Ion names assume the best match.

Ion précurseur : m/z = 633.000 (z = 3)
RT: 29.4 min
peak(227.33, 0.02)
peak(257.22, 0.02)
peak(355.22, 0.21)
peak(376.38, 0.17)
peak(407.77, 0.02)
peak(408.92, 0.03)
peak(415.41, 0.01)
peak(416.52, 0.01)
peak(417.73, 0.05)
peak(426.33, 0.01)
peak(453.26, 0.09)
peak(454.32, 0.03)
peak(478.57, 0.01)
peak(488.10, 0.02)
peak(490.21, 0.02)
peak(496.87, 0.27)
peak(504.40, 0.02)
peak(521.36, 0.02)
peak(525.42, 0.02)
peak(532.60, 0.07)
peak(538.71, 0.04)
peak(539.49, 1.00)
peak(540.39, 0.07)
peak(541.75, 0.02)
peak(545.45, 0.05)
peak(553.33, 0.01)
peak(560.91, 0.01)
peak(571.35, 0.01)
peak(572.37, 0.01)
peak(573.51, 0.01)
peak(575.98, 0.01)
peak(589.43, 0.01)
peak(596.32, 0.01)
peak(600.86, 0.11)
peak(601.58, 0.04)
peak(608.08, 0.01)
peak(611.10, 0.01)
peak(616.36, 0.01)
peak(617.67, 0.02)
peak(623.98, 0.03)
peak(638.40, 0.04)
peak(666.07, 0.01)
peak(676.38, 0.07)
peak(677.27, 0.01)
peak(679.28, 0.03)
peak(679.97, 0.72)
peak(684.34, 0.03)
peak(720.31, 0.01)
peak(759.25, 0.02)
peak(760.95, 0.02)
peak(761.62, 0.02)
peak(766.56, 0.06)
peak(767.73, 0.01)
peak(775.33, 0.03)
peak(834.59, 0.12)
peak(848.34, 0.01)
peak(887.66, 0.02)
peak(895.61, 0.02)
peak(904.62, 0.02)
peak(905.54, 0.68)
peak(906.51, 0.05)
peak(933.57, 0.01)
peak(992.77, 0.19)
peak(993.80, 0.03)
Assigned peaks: 376.38 (y1); 539.49 (y2); 638.40 (y3); 766.56 (y4); 895.61 (y5); 992.77 (y6); 496.87 (y6 2+); 532.60 (y7 2+); 834.59 (b5); 905.54 (b6); 453.26 (b6 2+); 679.97 (b10 2+); 761.62 (b11 2+); 540.39 (y2 isotope); 767.73 (y4 isotope); 906.51 (b6 isotope); 993.80 (y6 isotope)
Top candidate: (+229.16)-TSC(+57.02)QQAPEQVYK(+229.16) 99%
Explained intensity: 74%; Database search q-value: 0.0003; Residues whose order the peaks leave open: T1-Q5

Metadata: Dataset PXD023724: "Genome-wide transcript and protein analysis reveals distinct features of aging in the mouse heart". The sample material stems from Mus musculus. Conditions of this sample: strain: Diversity Outbred; material: heart; mixed in run: 10 mice of ages 6, 12 and 18 months, both sexes. The peptides result from digestion with trypsin. Precursors were fragmented using CID; instrument: Orbitrap Fusion. Fragment tolerance: 0.5 m/z.